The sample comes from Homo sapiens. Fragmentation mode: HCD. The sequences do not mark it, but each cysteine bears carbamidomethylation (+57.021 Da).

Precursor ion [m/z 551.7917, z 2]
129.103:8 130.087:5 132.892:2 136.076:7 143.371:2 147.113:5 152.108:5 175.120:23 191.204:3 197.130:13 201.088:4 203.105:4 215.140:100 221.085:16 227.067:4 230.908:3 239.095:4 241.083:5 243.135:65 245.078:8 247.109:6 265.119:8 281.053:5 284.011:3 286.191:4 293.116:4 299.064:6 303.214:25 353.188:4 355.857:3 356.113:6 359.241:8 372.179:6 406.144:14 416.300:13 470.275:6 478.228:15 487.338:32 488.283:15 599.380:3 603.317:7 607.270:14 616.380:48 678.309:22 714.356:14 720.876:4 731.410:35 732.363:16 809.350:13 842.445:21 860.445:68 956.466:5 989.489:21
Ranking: {"LEEDEAIRK": "confident"}
Mods: none
Molecular formula: C46H79N13O18
Monoisotopic mass: 1101.5666 Da
Mass error: +2.0 ppm
Intensity explained: 64%
Cleavages seen: 8 of 8
Source protein: 60S ribosomal export protein NMD3 (NMD3, Q96D46)
Location: 446-454
Measured neutral mass: 1101.569 Da
Fragment matches: 129.103 = y1-H2O, 130.087 = y1-NH3, 147.113 = y1, 201.088 = int(EA), 215.140 = a2, 227.067 = int(ED-H2O), 243.135 = b2, 245.078 = int(ED), 286.191 = y2-NH3, 303.214 = y2, 372.179 = b3, 416.300 = y3, 470.275 = int(EAIR), 487.338 = y4, 616.380 = y5, 731.410 = y6, 842.445 = y7-H2O, 860.445 = y7, 956.466 = b8, 989.489 = y8